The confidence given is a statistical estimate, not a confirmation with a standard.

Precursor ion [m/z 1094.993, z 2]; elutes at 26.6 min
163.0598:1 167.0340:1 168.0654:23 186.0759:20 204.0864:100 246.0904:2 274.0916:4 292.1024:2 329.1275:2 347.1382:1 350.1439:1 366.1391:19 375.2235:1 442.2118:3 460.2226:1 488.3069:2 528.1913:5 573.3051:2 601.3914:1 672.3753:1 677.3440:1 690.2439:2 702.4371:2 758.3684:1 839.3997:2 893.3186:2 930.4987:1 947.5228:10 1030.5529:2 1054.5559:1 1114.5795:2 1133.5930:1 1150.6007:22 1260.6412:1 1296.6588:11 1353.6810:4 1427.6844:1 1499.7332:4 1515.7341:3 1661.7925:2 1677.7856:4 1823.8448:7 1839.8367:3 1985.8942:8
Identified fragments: y3 (375.2235) | y4 (488.3069) | y5 (601.3914) | y6 (702.4371) | b2 (246.0904) | b3 (347.1382) | b4 (460.2226) | b5 (573.3051) | b6 (672.3753) | b3-H2O (329.1275) | b4-H2O (442.2118) | HexNAc-2H2O (168.0654) | HexNAc-H2O (186.0759) | HexNAc (204.0864) | HexHexNAc (366.1391) | Hex2HexNAc (528.1913) | Y2²⁺ (677.3440) | Y3²⁺ (758.3684) | Y4²⁺ (839.3997) | Y0 (947.5228) | Y1 (1150.6007) | Y1+Fuc (1296.6588) | Y2 (1353.6810) | Y2+Fuc (1499.7332) | Y3 (1515.7341) | Y4 (1677.7856) | Y5 (1839.8367)
Best match: NMTLLVEK plus an N-glycan near 1241 Da; its composition is open
Assignment confidence: 0.90

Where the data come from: Proteolytic enzyme: trypsin. Spectra were acquired by HCD fragmentation.